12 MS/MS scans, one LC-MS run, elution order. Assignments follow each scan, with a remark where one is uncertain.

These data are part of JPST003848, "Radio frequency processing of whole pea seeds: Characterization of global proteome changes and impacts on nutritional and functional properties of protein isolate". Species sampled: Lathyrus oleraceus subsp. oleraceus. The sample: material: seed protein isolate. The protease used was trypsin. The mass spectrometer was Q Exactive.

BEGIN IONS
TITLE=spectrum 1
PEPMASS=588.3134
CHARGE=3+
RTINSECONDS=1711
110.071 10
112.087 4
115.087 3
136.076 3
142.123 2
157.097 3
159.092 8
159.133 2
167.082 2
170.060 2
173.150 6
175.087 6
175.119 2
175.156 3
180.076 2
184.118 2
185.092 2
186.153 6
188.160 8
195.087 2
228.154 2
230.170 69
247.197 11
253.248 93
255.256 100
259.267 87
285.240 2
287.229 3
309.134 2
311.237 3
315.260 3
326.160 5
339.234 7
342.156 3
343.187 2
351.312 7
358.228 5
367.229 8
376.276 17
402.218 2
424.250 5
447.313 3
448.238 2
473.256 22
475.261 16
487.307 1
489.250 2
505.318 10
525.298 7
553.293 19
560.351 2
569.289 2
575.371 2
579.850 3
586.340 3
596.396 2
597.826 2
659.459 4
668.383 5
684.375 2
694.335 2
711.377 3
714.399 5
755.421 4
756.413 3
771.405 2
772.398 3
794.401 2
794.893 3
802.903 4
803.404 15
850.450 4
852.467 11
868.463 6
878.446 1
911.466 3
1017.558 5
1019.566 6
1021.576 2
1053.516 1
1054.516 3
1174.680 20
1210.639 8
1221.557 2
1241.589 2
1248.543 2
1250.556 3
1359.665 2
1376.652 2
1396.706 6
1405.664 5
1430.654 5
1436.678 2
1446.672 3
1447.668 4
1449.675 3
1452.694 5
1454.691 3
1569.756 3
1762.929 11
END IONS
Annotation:
m/z 376.276: y1 +K[TMT6plex]
m/z 505.318: y2 +E
m/z 668.383: y3 +Y
m/z 755.421: y4 +S
m/z 868.463: y5 +P[Oxidation]
m/z 1210.639: y7 +WR
m/z 1396.706: y9 +GE
m/z 367.229: b1 +[TMT6plex]-H
m/z 184.118: b1++
m/z 424.250: b2 +G
m/z 553.293: b3 +E
m/z 448.238: b5++ +WR
m/z 694.335: b9++
m/z 487.307: y2-H2O
m/z 850.450: y5-H2O
m/z 878.446: b5-NH3
m/z 1241.589: b8-NH3
m/z 339.234: a1
m/z 525.298: a3
m/z 1762.929: prec
m/z 110.071: imm(H)
m/z 112.087: imm(R-NH3)
m/z 136.076: imm(Y)
m/z 159.092: imm(W)
m/z 230.170: intact tag
Peptide: [TMT6plex]-HGEWRP[Oxidation]SYEK[TMT6plex]
Confidence: 0.70

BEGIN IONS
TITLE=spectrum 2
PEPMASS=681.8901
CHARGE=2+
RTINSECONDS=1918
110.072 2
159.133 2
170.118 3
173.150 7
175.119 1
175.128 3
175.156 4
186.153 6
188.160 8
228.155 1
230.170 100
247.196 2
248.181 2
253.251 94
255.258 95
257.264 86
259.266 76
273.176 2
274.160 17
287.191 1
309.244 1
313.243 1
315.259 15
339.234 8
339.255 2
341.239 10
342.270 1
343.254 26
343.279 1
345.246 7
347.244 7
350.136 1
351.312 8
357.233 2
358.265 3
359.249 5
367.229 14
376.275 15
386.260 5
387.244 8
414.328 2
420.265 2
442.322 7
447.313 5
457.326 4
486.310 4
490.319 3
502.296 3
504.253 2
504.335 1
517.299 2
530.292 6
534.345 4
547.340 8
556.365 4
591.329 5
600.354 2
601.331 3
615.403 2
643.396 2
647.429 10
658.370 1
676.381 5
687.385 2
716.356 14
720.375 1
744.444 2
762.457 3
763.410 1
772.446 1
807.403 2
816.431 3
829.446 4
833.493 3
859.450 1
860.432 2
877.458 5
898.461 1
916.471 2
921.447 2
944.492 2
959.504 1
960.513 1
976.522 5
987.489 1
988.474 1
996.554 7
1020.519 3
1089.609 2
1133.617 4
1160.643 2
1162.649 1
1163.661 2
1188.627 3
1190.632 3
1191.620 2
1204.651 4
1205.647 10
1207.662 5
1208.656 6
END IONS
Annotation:
m/z 376.275: y1 +K[TMT6plex]
m/z 447.313: y2 +A
m/z 534.345: y3 +S
m/z 647.429: y4 +L
m/z 762.457: y5 +D
m/z 833.493: y6 +A
m/z 996.554: y7 +Y
m/z 367.229: b1 +[TMT6plex]-H
m/z 530.292: b2 +Y
m/z 601.331: b3 +A
m/z 716.356: b4 +D
m/z 829.446: b5 +L
m/z 916.471: b6 +S
m/z 358.265: y1-H2O
m/z 359.249: y1-NH3
m/z 744.444: y5-H2O
m/z 898.461: b6-H2O
m/z 339.234: a1
m/z 502.296: a2
m/z 110.072: imm(H)
m/z 230.170: intact tag
Peptide: [TMT6plex]-HYADLSAK[TMT6plex]
Confidence: 0.90

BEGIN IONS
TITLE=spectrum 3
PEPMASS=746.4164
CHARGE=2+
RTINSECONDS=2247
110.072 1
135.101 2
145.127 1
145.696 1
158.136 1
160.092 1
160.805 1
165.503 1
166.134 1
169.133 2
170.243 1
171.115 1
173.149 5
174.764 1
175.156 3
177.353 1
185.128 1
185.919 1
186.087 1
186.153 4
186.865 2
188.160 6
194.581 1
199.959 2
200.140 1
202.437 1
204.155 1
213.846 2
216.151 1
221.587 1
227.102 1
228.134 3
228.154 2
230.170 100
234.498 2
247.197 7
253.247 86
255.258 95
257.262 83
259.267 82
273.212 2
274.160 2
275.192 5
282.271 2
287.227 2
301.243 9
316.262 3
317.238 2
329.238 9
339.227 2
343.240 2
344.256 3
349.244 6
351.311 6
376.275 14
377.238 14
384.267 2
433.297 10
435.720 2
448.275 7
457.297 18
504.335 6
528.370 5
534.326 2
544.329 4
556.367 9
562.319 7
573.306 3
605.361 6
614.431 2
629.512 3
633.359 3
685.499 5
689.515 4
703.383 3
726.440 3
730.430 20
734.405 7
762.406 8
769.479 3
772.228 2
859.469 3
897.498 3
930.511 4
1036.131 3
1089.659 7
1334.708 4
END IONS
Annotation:
m/z 376.275: y1 +K[TMT6plex]
m/z 504.335: y2 +Q
m/z 730.430: y4 +PE
m/z 859.469: y5 +E
m/z 930.511: y6 +A
m/z 377.238: b1 +[TMT6plex]-F
m/z 448.275: b2 +A
m/z 562.319: b3 +N
m/z 633.359: b4 +A
m/z 762.406: b5 +E
m/z 349.244: a1
m/z 534.326: a3
m/z 605.361: a4
m/z 734.405: a5
m/z 230.170: intact tag
Peptide: [TMT6plex]-FANAEPEQK[TMT6plex]
Confidence: 0.85

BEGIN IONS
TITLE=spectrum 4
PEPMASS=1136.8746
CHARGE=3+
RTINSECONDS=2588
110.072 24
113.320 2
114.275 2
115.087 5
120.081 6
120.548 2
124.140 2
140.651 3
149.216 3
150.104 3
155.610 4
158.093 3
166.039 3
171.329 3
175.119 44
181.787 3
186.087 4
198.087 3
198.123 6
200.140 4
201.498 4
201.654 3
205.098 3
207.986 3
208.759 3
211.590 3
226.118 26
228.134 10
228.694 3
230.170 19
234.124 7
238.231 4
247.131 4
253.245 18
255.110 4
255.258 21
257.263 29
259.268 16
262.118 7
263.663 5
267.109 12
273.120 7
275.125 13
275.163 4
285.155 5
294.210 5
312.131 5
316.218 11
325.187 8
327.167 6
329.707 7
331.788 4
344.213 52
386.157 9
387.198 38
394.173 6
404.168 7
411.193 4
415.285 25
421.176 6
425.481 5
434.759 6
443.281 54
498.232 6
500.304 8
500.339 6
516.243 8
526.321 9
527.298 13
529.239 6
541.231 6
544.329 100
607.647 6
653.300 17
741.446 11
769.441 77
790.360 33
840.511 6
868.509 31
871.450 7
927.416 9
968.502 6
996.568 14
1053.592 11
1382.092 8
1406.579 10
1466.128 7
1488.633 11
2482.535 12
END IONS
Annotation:
m/z 175.119: y1 +R
m/z 387.198: y3 +PD
m/z 516.243: y4 +E
m/z 653.300: y5 +H
m/z 790.360: y6 +H
m/z 927.416: y7 +H
m/z 344.213: b1 +[TMT6plex]-N
m/z 443.281: b2 +V
m/z 544.329: b3 +T
m/z 769.441: b5 +PQ
m/z 868.509: b6 +V
m/z 996.568: b7 +Q
m/z 1053.592: b8 +G
m/z 158.093: y1-NH3
m/z 273.120: y2-NH3
m/z 498.232: y4-H2O
m/z 1488.633: y12-CH4SO
m/z 526.321: b3-H2O
m/z 527.298: b3-NH3
m/z 316.218: a1
m/z 415.285: a2
m/z 741.446: a5
m/z 840.511: a6
m/z 186.087: int QG
m/z 198.123: int PQ-CO
m/z 200.140: int QV-CO
m/z 205.098: int FG
m/z 226.118: int PQ
m/z 228.134: int QV
m/z 234.124: int NF-CO
m/z 247.131: int HH-CO
m/z 262.118: int NF
m/z 267.109: int HE
m/z 275.125: int HH
m/z 285.155: int VQG
m/z 325.187: int PQV
m/z 327.167: int TPQ
m/z 386.157: int HHE-H2O
m/z 404.168: int HHE
m/z 110.072: imm(H)
m/z 120.081: imm(F)
m/z 230.170: intact tag
Peptide: [TMT6plex]-NVTPQVQGVNFGGTNIM[Oxidation]GEEYHHHEPDR at M+1
Confidence: 0.85

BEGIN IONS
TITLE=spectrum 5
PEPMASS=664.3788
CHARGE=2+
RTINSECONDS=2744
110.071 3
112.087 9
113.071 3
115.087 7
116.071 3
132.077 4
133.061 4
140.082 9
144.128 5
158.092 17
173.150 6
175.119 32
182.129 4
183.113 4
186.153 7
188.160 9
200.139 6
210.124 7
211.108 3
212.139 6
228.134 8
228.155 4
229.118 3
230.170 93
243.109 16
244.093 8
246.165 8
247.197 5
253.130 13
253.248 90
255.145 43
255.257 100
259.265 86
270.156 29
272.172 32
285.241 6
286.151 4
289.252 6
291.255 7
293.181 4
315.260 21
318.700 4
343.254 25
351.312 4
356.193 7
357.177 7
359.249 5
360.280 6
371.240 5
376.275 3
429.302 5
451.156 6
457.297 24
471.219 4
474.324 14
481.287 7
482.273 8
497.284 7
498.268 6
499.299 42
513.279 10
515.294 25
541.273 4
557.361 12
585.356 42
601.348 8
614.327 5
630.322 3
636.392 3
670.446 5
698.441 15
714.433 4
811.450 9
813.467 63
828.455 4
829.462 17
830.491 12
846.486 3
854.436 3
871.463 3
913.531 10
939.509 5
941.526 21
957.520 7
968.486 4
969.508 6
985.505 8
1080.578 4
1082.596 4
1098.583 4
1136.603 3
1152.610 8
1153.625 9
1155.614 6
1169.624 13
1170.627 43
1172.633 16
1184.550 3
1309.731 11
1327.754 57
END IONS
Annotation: none
Peptide: not identified

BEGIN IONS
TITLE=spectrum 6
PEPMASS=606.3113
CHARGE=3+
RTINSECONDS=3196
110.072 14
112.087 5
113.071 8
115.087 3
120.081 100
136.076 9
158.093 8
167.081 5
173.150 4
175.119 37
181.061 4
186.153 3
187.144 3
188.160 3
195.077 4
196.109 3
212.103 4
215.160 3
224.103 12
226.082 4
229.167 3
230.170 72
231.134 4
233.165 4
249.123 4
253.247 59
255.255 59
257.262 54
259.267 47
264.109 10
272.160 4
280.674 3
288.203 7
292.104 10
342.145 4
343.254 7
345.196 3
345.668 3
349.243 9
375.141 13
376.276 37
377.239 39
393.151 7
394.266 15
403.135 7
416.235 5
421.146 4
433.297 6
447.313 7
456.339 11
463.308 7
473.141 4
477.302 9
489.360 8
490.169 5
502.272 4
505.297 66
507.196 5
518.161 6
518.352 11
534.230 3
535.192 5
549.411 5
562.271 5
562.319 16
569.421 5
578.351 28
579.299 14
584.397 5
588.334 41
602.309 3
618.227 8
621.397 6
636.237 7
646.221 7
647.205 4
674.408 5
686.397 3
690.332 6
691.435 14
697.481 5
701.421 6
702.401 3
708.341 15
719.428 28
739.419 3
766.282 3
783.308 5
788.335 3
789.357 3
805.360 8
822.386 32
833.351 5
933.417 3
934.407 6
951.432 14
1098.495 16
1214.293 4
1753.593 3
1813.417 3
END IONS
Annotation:
m/z 175.119: y1 +R
m/z 288.203: y2 +I
m/z 579.299: y5 +N[Ammonia-loss]GH
m/z 708.341: y6 +E
m/z 822.386: y7 +N
m/z 951.432: y8 +E
m/z 1098.495: y9 +F
m/z 377.239: b1 +[TMT6plex]-F
m/z 505.297: b2 +Q
m/z 719.428: b4 +TL
m/z 158.093: y1-NH3
m/z 562.271: y5-NH3
m/z 690.332: y6-H2O
m/z 345.668: y6-H2O++
m/z 805.360: y7-NH3
m/z 933.417: y8-H2O
m/z 934.407: y8-NH3
m/z 588.334: b3-H2O
m/z 701.421: b4-H2O
m/z 702.401: b4-NH3
m/z 349.243: a1
m/z 477.302: a2
m/z 578.351: a3
m/z 691.435: a4
m/z 292.104: int N[Ammonia-loss]GH
m/z 421.146: int EN[Ammonia-loss]GH
m/z 110.072: imm(H)
m/z 112.087: imm(R-NH3)
m/z 120.081: imm(F)
m/z 230.170: intact tag
Peptide: [TMT6plex]-FQTLFENEN[Ammonia-loss]GHIR
Confidence: 0.70

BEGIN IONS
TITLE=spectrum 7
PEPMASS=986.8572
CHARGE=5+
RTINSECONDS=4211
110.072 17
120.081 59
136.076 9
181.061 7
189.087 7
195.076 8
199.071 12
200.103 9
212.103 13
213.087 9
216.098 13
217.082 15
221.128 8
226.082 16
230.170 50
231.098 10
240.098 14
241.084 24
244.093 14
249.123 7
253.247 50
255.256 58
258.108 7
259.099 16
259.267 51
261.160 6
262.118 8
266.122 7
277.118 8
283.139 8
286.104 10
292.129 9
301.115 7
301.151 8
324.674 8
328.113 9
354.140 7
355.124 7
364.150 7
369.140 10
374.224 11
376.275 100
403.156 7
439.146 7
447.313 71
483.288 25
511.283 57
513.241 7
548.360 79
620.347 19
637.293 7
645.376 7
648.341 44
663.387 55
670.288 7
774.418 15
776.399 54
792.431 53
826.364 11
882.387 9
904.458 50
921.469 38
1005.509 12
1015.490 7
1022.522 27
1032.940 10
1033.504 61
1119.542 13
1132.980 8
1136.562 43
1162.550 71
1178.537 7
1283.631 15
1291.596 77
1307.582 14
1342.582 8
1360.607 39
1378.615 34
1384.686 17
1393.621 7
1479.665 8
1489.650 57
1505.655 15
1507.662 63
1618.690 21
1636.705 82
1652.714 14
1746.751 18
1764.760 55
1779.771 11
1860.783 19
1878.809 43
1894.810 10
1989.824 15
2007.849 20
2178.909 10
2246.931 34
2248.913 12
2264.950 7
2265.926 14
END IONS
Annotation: none
Peptide: unassigned

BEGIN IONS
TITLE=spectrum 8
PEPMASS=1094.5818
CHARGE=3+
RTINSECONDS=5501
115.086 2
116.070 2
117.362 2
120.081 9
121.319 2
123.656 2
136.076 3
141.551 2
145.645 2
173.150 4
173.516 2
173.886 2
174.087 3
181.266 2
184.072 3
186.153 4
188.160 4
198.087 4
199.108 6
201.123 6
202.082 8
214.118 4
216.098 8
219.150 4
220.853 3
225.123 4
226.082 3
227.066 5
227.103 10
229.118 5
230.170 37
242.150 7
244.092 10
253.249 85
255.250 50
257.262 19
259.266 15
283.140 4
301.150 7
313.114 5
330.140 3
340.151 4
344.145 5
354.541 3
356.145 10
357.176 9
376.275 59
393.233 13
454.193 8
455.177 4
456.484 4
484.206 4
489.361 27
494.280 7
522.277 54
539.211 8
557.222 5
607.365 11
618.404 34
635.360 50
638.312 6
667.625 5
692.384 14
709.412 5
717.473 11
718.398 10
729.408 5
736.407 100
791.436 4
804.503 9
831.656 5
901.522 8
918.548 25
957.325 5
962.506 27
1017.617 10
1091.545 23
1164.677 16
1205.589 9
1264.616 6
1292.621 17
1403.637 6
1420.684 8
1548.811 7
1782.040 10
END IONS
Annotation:
m/z 376.275: y1 +K[TMT6plex]
m/z 489.361: y2 +I
m/z 618.404: y3 +E
m/z 717.473: y4 +V
m/z 804.503: y5 +S
m/z 918.548: y6 +N
m/z 1017.617: y7 +V
m/z 1164.677: y8 +F
m/z 393.233: b1 +[TMT6plex]-Y
m/z 522.277: b2 +E
m/z 635.360: b3 +I
m/z 736.407: b4 +T
m/z 962.506: b6 +PE
m/z 1091.545: b7 +E
m/z 1205.589: b8 +N
m/z 1292.621: b9 +S
m/z 1420.684: b10 +Q
m/z 901.522: y6-NH3
m/z 718.398: b4-H2O
m/z 494.280: a2
m/z 607.365: a3
m/z 174.087: int NS-CO
m/z 184.072: int NS-H2O
m/z 198.087: int SQ-H2O
m/z 199.108: int TP
m/z 201.123: int DL-CO
m/z 202.082: int NS
m/z 214.118: int VN
m/z 216.098: int SQ
m/z 226.082: int EN-H2O
m/z 227.103: int PE
m/z 229.118: int DL
m/z 242.150: int QL
m/z 244.092: int EN
m/z 283.140: int VNS-H2O
m/z 301.150: int VNS
m/z 330.140: int NSQ
m/z 344.145: int DLD
m/z 356.145: int PEE
m/z 357.176: int LQD
m/z 557.222: int PEENS
m/z 120.081: imm(F)
m/z 136.076: imm(Y)
m/z 230.170: intact tag
Peptide: [TMT6plex]-YEITPEENSQLQDLDIFVNSVEIK[TMT6plex]
Confidence: 0.99

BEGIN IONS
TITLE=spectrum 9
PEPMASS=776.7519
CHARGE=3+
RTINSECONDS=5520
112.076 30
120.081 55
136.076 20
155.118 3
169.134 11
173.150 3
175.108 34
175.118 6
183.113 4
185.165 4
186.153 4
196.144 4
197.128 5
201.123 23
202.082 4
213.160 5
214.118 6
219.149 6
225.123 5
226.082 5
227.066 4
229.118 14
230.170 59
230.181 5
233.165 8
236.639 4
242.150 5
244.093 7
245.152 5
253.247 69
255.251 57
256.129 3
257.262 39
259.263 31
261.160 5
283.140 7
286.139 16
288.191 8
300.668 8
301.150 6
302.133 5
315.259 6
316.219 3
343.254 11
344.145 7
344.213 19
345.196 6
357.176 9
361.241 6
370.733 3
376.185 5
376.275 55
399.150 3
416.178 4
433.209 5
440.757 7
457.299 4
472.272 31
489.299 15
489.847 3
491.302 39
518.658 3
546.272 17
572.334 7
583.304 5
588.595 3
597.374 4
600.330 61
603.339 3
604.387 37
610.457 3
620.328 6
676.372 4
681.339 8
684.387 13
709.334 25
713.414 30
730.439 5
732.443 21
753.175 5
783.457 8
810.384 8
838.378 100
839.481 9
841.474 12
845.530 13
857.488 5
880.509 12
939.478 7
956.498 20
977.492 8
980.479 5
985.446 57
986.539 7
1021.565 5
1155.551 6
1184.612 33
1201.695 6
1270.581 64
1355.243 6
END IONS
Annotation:
m/z 376.275: y1 +K[TMT6plex]
m/z 491.302: y2 +D
m/z 604.387: y3 +L
m/z 732.443: y4 +Q
m/z 845.530: y5 +L
m/z 345.196: b1 +[TMT6plex]-D
m/z 546.272: b4 +GSG
m/z 709.334: b5 +Y
m/z 838.378: b6 +E
m/z 985.446: b7 +F
m/z 1155.551: b9 +LG
m/z 1270.581: b10 +D
m/z 681.339: a5
m/z 810.384: a6
m/z 202.082: int GSG
m/z 286.139: int LGD
m/z 357.176: int QLD
m/z 433.209: int FLGD
m/z 120.081: imm(F)
m/z 136.076: imm(Y)
m/z 230.170: intact tag
Peptide: [TMT6plex]-DGSGYEFLGDIVLQLDK[TMT6plex] at M+1
Confidence: 0.90

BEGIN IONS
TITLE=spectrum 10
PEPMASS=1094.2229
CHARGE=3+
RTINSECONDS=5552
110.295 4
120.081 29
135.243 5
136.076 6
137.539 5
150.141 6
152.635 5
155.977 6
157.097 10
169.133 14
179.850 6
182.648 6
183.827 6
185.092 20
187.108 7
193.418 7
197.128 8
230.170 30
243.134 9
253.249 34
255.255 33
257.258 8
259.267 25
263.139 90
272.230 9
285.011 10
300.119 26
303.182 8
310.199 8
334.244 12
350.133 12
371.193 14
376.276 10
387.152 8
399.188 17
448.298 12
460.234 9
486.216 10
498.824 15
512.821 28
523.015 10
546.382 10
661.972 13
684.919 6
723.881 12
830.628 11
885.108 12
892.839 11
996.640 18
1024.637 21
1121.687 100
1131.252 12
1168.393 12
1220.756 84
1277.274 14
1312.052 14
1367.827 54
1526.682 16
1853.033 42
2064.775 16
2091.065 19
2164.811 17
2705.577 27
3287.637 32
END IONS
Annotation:
m/z 263.139: y2 +PF
m/z 448.298: b6++
m/z 1024.637: b7 +E
m/z 512.821: b7++
m/z 1121.687: b8 +P
m/z 1220.756: b9 +V
m/z 1367.827: b10 +F
m/z 1853.033: b15
m/z 996.640: a7
m/z 300.119: int PSD
m/z 350.133: int DFS
m/z 371.193: int VSPS
m/z 387.152: int SPSD
m/z 399.188: int PSDV
m/z 120.081: imm(F)
m/z 230.170: intact tag
Peptide: [TMT6plex]-RVPILSEPVFVSPSDVVESDEDFSASPF
Confidence: 0.90

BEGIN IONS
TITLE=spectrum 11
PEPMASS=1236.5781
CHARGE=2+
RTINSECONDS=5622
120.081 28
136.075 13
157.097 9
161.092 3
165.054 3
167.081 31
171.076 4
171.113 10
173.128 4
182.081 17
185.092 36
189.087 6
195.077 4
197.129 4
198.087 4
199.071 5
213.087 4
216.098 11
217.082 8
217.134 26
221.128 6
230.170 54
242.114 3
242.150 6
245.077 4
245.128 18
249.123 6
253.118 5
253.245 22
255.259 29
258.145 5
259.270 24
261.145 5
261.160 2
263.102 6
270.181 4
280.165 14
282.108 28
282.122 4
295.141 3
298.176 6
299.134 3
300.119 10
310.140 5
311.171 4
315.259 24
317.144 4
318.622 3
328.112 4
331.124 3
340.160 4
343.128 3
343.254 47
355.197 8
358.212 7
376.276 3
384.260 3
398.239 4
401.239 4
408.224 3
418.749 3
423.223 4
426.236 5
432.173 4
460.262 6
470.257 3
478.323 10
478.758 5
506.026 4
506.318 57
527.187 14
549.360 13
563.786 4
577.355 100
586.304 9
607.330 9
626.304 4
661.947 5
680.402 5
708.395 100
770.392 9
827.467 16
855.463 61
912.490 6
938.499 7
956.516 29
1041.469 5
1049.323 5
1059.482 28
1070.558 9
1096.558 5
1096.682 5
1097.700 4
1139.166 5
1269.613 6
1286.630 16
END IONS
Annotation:
m/z 182.081: y1 +Y
m/z 253.118: y2 +A
m/z 310.140: y3 +G
m/z 423.223: y4 +I
m/z 343.254: b1 +[TMT6plex]-I
m/z 506.318: b2 +Y
m/z 577.355: b3 +A
m/z 708.395: b4 +M
m/z 855.463: b5 +F
m/z 956.516: b6 +T
m/z 1070.558: b7 +N
m/z 1286.630: b9 +TD
m/z 938.499: b6-H2O
m/z 1269.613: b9-NH3
m/z 315.259: a1
m/z 478.323: a2
m/z 549.360: a3
m/z 680.402: a4
m/z 827.467: a5
m/z 157.097: int PS-CO
m/z 161.092: int ST-CO
m/z 167.081: int PS-H2O
m/z 171.076: int ST-H2O
m/z 171.113: int IG
m/z 185.092: int PS
m/z 189.087: int ST
m/z 198.087: int TN-H2O
m/z 199.071: int TD-H2O
m/z 213.087: int DP
m/z 216.098: int TN
m/z 217.082: int TD
m/z 221.128: int FT-CO
m/z 242.150: int IGA
m/z 245.077: int DE
m/z 249.123: int FT
m/z 258.145: int SIG
m/z 263.102: int FD
m/z 280.165: int PSI-H2O
m/z 282.108: int DPS-H2O
m/z 298.176: int PSI
m/z 299.134: int TNT-H2O
m/z 300.119: int DPS
m/z 317.144: int TNT
m/z 331.124: int NTD
m/z 355.197: int PSIG
m/z 426.236: int PSIGA
m/z 432.173: int TNTD
m/z 120.081: imm(F)
m/z 136.075: imm(Y)
m/z 230.170: intact tag
Peptide: [TMT6plex]-IYAMFTNTDESTFDPSIGAY
Confidence: 0.99

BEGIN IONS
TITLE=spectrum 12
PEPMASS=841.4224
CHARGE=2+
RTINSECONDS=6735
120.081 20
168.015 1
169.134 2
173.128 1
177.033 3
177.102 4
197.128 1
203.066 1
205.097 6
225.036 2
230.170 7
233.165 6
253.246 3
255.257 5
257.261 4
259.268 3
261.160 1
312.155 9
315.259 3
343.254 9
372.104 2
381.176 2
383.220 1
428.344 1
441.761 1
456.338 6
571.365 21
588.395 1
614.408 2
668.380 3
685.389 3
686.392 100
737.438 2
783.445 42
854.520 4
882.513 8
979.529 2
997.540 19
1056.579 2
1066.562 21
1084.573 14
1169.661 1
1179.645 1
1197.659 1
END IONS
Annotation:
m/z 168.015: y1 +C[+45.9877]
m/z 225.036: y2 +G
m/z 372.104: y3 +F
m/z 343.254: b1 +[+229.1629]-L
m/z 456.338: b2 +L
m/z 571.365: b3 +D
m/z 686.392: b4 +D
m/z 783.445: b5 +P
m/z 882.513: b6 +V
m/z 997.540: b7 +D
m/z 1084.573: b8 +S
m/z 1197.659: b9 +I
m/z 668.380: b4-H2O
m/z 979.529: b7-H2O
m/z 1066.562: b8-H2O
m/z 1179.645: b9-H2O
m/z 315.259: a1
m/z 428.344: a2
m/z 854.520: a6
m/z 1056.579: a8
m/z 1169.661: a9
m/z 169.134: int PV-CO
m/z 177.102: int FG-CO
m/z 197.128: int PV
m/z 203.066: int DS
m/z 205.097: int FG
m/z 233.165: int IF-CO
m/z 261.160: int IF
m/z 312.155: int DPV
m/z 120.081: imm(F)
m/z 230.170: intact tag
Peptide: [+229.1629]-LLDDPVDSIIFGC[+45.9877]
Confidence: 0.90